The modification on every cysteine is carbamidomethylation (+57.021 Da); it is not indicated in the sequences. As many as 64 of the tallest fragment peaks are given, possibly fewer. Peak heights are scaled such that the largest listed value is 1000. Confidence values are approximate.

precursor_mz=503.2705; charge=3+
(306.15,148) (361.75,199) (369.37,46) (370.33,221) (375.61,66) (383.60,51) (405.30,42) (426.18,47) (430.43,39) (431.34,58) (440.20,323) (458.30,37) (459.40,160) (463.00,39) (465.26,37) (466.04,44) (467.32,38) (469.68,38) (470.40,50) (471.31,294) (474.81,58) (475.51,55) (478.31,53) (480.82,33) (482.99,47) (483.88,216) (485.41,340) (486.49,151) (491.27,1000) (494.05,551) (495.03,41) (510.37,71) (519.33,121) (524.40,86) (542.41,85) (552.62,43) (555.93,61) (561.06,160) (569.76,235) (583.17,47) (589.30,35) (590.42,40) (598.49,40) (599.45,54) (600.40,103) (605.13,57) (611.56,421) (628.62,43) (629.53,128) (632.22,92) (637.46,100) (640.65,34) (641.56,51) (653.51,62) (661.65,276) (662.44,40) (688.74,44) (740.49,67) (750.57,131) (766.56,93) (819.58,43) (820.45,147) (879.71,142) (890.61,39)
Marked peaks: 370.33 is y(3); 440.20 is b(7)(2+); 471.31 is y(4); 483.88 is b(8)(2+); 519.33 is b(9)(2+); 524.40 is y(5)-H2O; 542.41 is y(5); 561.06 is b(10)-H2O(2+); 598.49 is b(11)(2+); 629.53 is y(6); 637.46 is b(5); 641.56 is y(11)(2+); 750.57 is b(6); 879.71 is b(7)
Assignment: LLR[Label:13C(6)15N(4)]DELESATGQR[Label:13C(6)15N(4)]
Confidence: high
PTMs: a heavy SILAC label on R3 and a heavy SILAC label on R13 | Chemical formula: C49[13C]12H106N12[15N]8O23 | Calculated monoisotopic mass: 1506.7905 Da | Precursor mass error: -0.6 ppm | Share of listed intensity explained: 27% | Observed mass: 1506.790 Da

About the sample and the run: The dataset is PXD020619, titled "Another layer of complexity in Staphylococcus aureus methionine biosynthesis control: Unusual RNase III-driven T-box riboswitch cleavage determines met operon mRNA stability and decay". The analysed material came from Staphylococcus aureus subsp. aureus str. Newman. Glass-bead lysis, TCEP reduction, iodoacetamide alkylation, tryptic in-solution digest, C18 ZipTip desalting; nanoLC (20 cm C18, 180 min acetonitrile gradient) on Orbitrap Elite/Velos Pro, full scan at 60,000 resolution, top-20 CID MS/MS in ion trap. The proteins had been digested by trypsin. Fragmentation by CID. Low-resolution MS/MS; allow 0.5 m/z on fragment masses.